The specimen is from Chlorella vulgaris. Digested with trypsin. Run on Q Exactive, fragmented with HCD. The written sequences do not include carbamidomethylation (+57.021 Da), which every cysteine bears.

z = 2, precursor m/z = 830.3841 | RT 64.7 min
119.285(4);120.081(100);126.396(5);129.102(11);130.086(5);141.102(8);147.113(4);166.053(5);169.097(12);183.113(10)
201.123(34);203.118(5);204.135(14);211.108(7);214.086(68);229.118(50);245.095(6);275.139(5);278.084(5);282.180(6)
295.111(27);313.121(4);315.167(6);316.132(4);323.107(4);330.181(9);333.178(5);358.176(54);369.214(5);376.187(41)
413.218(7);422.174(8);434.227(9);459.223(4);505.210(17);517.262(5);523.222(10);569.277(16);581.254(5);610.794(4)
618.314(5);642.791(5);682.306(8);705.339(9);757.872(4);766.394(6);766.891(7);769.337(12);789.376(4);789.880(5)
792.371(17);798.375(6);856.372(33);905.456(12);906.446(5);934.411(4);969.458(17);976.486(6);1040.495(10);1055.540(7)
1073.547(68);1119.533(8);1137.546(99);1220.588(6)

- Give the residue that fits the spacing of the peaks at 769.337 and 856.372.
  Subtraction gives 87.035, which matches the residue mass of serine (S) (87.032).

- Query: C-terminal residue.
  K, that is, lysine.

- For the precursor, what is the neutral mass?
  Multiplying (m/z − 1.00728) by 2 gives a neutral mass of 1658.754 Da.

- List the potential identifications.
  * EVFM[Oxidation]PALSSTM[Oxidation]TEGK (prob. 99%)

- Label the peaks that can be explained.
  y1	147.11
y2	204.14
y3	333.18
y4	434.23
y5	581.25
y6	682.31
y7	769.34
y8	856.37
y9	969.46
y10	1040.50
y11	1137.55
y11 2+	569.28
y12 2+	642.79
b2	229.12
b3	376.19
b4	523.22
y1-H2O	129.10
y1-NH3	130.09
y3-H2O	315.17
y5-CH4SO	517.26
y6-CH4SO	618.31
y7-CH4SO	705.34
y8-CH4SO	792.37
y9-CH4SO	905.46
y11-CH4SO	1073.55
y11-H2O	1119.53
y12-CH4SO	1220.59
y12-CH4SO 2+	610.79
b2-H2O	211.11
b3-H2O	358.18
b4-CH4SO	459.22
b4-H2O	505.21
a2	201.12
internal PA-CO	141.10
internal PA	169.10
internal M[Oxidation]P	245.10
internal PAL	282.18
internal FM[Oxidation]	295.11
internal M[Oxidation]PA	316.13
internal PALS	369.21
immonium F	120.08

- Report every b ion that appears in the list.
  b2, b3 and b4.

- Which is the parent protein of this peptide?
  Dihydrolipoamide acetyltransferase component of pyruvate dehydrogenase complex (D9Q98_007147, A0A9D4TJK7), residues 36 to 50.

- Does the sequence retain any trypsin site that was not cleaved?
  None were missed.